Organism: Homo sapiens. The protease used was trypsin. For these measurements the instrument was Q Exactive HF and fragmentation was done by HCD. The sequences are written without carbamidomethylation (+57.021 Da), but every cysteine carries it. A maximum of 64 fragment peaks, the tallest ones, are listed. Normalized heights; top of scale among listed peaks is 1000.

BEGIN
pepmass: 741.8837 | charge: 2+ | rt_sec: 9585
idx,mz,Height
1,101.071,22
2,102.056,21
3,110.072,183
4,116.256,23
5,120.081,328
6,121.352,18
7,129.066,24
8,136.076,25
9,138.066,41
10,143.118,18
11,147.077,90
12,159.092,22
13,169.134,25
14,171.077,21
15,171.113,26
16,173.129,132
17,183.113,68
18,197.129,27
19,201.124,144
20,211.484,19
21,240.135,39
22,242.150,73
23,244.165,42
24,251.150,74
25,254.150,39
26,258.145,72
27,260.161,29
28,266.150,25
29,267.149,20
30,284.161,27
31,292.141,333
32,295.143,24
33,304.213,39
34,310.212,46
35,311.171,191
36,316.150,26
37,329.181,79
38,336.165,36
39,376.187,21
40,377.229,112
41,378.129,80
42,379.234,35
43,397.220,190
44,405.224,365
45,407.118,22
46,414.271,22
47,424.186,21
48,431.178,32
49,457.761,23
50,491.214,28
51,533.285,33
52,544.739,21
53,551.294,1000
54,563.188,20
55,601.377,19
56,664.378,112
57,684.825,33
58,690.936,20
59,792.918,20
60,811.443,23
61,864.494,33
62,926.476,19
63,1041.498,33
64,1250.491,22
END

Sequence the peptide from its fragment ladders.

Since the precursor at m/z 741.8837 has charge 2+, its neutral mass is 1481.753 Da.

y ladder as read from the C-terminus, with water plus a proton (19.018) as the base:
y1 147.077: +128.059 = Q
y2 260.161: +113.084 = L/I
y3 397.220: +137.059 = H
y5 551.294: +154.074 = a gap that could be G + P
y6 664.378: +113.084 = L/I
y7 811.443: +147.065 = F
y8 926.476: +115.033 = D
y9 1041.498: +115.022 = D
Step from the last y ion to MH+: 441.26 = unidentified residues

Stepping through the b ions from the N-terminus, beginning from a proton (1.007):
b(n) 129.066: +128.059 = a gap that could be Q, or A + G
b(n) 242.150: +113.084 = L/I
b(n) 329.181: +87.031 = S

Across the two ladders, b 329.181 to the complement of y 1041.498: 113.09 = L/I

Reading, N- to C-terminus: {128.059}LSLDDFL{154.074}HLQ (unresolved stretches are given as masses). Any L could be I.

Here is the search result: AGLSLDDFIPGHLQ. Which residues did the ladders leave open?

The gap of 128.059 is AG, calculated 128.059.
The gap of 154.074 is PG, calculated 154.074.
The whole peptide comes to 1481.751 Da, against 1481.753 measured.

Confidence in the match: secure, 99%
Marked peaks: y_5 (551.294), internal-IPGH (405.224), internal-PGH (292.141), F immonium (120.081), b_4-H2O (311.171), y_3 (397.220), H immonium (110.072), internal-LS (201.124), internal-LS-CO (173.129), y_6 (664.378), y_1 (147.077), internal-DDF (378.129), b_4 (329.181), internal-HL (251.150), b_3 (242.150), internal-GLS (258.145), internal-LS-H2O (183.113), internal-GLS-H2O (240.135), y_9 (1041.498), internal-SLDD (431.178), y_2 (260.161), internal-LDDF (491.214), internal-GL (171.113), internal-SLD (316.150), b_2 (129.066), y_7 (811.443), a_2 (101.071), internal-DFI (376.187), y_8 (926.476), internal-GL-CO (143.118)